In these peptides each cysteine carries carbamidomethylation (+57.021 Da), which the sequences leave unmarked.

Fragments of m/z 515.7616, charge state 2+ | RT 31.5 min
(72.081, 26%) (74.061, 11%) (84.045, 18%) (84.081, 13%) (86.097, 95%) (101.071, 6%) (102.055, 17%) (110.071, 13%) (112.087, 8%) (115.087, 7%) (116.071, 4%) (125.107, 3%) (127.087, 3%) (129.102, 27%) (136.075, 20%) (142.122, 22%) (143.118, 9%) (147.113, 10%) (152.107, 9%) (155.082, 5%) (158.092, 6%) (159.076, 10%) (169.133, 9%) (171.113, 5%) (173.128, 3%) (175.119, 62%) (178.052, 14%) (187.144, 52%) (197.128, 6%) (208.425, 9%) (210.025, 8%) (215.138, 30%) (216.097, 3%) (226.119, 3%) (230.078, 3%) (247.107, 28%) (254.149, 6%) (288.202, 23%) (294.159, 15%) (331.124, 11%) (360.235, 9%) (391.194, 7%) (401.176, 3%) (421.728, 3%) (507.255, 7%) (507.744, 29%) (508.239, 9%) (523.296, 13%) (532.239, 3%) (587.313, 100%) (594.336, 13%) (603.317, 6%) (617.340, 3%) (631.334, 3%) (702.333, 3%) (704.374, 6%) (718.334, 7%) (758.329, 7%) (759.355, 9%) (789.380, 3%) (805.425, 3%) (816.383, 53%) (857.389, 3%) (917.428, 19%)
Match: LTGGDPVTDR - firm
PTMs: none | Chemical formula: C42H71N13O17 | Calculated monoisotopic mass: 1029.5091 Da | Intensity explained: 56% | Bonds covered: 7 of 9 | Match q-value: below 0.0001 | Protein match: Xylulose kinase (xylB, A0A9R0NRE7) | Residues: 157-166 | Neutral mass: 1029.509 Da | Order not fixed by the main ion series: P6-V7, T8-D9
Assignments:
- y5, 587.313
- immonium L/I, 86.097
- y1, 175.119
- y8, 816.383
- a2, 187.144
- b2, 215.138
- immonium V, 72.081
- y9, 917.428
- y5^2, 294.159
- immonium T, 74.061
- internal TGGD, 331.124
- internal TG, 159.076
- y7, 759.355
- immonium R-NH3, 112.087
- y3, 391.194
- b2-H2O, 197.128
- y1-NH3, 158.092
- b3-H2O, 254.149
- internal TGG, 216.097
- y6, 702.333
- internal GGD, 230.078

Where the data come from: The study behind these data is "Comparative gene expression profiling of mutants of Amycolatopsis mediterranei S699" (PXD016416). Species: Amycolatopsis mediterranei S699. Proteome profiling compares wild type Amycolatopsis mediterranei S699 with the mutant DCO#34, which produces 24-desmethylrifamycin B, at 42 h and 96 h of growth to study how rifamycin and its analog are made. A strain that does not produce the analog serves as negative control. The sample: material: cells. Proteins were digested with trypsin. Tandem mass spectra were obtained on Q Exactive.